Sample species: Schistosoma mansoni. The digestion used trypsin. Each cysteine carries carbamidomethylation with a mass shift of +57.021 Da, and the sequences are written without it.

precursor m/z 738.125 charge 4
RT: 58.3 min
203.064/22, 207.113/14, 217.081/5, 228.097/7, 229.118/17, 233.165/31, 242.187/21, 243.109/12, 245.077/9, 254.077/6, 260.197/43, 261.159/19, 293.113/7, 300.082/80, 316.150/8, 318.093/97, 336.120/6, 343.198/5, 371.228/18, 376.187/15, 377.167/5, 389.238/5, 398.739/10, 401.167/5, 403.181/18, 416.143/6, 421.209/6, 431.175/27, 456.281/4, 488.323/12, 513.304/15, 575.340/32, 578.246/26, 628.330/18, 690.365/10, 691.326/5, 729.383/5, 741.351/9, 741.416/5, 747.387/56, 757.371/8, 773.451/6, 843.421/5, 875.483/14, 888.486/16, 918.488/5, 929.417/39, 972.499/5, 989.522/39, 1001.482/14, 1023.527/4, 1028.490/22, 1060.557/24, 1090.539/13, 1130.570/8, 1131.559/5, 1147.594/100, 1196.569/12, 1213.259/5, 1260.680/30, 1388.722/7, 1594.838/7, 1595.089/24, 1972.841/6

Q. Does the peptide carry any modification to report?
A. None to report.

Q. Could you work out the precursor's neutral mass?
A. The expression (m/z − 1.00728) × 4 evaluates to 2948.471 Da.

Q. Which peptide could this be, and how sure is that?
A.
  DSDIFIKVDGLDENGALSANKGDSVELK | 99%

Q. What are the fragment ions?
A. 203.064 = b2 | 217.081 = internal DE-CO | 229.118 = internal DI | 233.165 = internal IF-CO | 242.187 = y2-H2O | 243.109 = internal NGA | 245.077 = internal DE | 260.197 = y2 | 261.159 = internal IF | 300.082 = b3-H2O | 316.150 = internal SDI | 318.093 = b3 | 343.198 = internal KVD | 371.228 = y3-H2O | 376.187 = internal DIF | 389.238 = y3 | 401.167 = internal DGLD | 403.181 = a4 | 416.143 = internal DENG | 431.175 = b4 | 456.281 = internal IKVD | 488.323 = internal FIKV | 575.340 = y5 | 578.246 = b5 | 690.365 = y6 | 691.326 = b6 | 729.383 = y7-H2O | 747.387 = y7 | 875.483 = y8 | 918.488 = b8 | 972.499 = y9-NH3 | 989.522 = y9 | 1060.557 = y10 | 1090.539 = b10 | 1130.570 = b22 2+ | 1147.594 = y11 | 1260.680 = y12 | 1388.722 = y14

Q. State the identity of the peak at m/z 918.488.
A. The peak at m/z 918.488 comes from b8, that is, the first 8 residues (DSDIFIKV), charge 1+.

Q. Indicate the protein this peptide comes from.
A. Basement membrane-specific heparan sulfate proteoglycan core protein (A0A5K4F322), residues 3227 to 3254 (shared; other genes: 1).